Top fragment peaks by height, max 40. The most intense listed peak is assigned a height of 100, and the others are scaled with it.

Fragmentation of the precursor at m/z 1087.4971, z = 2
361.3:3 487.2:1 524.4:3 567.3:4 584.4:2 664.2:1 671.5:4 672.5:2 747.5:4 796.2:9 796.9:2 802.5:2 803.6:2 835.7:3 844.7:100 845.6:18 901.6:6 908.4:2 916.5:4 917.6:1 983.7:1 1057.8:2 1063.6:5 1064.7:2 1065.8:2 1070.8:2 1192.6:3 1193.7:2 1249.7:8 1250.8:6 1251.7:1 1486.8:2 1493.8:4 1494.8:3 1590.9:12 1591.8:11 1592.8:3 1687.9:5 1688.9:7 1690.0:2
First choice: AWDNPPPFGEFNMFYSVR (confidence 0.99)
Formula: C103H136N24O27S
Calculated mass: 2172.9727 Da
Share of listed intensity explained: 81%
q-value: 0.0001
Neutral mass: 2172.980 Da
Fragment ions: y(3) 361.3; y(4) 524.4; b(5)-NH3 567.3; b(5) 584.4; y(5) 671.5; y(5) iso1 672.5; y(12)^2 747.5; y(13)^2 796.2; y(6) 802.5; y(14)-H2O^2 835.7; y(14)^2 844.7; y(15)^2 901.6; y(7) 916.5; y(7) iso1 917.6; y(8) 1063.6; y(8) iso1 1064.7; y(9) 1192.6; y(9) iso1 1193.7; y(10) 1249.7; y(10) iso1 1250.8; y(12) 1493.8; y(12) iso1 1494.8; y(13) 1590.9; y(13) iso1 1591.8; y(14) 1687.9

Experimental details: The sample derives from Trypanosoma brucei brucei TREU927. Cleavage enzyme: trypsin. The mass spectrometer used for acquisition was LTQ Orbitrap Elite. Fragment masses are of low resolution, good to about 0.5 m/z.